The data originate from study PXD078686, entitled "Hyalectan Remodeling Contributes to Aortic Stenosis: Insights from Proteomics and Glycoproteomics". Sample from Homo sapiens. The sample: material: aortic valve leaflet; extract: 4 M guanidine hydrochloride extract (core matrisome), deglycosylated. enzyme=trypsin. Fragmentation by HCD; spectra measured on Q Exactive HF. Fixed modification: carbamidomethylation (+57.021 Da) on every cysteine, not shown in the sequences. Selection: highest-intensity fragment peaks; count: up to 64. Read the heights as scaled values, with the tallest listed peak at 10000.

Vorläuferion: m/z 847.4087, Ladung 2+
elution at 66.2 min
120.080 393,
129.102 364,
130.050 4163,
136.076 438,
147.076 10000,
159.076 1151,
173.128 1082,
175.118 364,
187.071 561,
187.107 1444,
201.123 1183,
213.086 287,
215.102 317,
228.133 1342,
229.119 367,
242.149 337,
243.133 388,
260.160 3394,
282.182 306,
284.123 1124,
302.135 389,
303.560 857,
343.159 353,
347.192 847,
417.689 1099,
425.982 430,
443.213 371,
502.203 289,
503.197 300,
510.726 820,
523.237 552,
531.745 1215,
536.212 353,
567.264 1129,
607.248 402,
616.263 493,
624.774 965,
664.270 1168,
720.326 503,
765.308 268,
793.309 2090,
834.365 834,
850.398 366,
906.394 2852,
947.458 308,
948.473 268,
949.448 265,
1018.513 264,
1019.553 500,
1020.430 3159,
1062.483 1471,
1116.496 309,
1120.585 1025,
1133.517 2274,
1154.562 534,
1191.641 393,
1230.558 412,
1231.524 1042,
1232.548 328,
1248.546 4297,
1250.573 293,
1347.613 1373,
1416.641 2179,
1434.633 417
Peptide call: DAPDHQELNLDVSLQ
Confidence: 99%
Formula: C71H112N20O28; Share of listed intensity explained: 79%; Cleavages seen: 12 of 14; Source protein: Complement C3 (C3, P01024); Residues: 1285-1299; Organism: Homo sapiens; Neutral mass: 1692.803 Da; Order taken from the database: D1-A2, D4-H5
Labelled peaks:
- 130.050: y1-NH3
- 147.076: y1
- 159.076: a2
- 173.128: internal-SL-CO
- 187.071: b2
- 187.107: internal-VS
- 201.123: internal-SL
- 213.086: internal-PD
- 215.102: internal-DV
- 228.133: internal-LN
- 229.119: internal-LD
- 242.149: y2-H2O
- 243.133: y2-NH3
- 260.160: y2
- 284.123: b3
- 302.135: internal-DVS
- 343.159: internal-NLD
- 347.192: y3
- 502.203: b9-NH3++
- 510.726: b9++
- 536.212: b5
- 567.264: b10++
- 607.248: internal-PDHQE
- 616.263: b11-NH3++
- 624.774: b11++
- 664.270: b6
- 720.326: internal-PDHQEL
- 793.309: b7
- 906.394: b8
- 1020.430: b9
- 1116.496: b10-NH3
- 1133.517: b10
- 1231.524: b11-NH3
- 1248.546: b11
- 1347.613: b12
- 1416.641: b13-H2O
- 1434.633: b13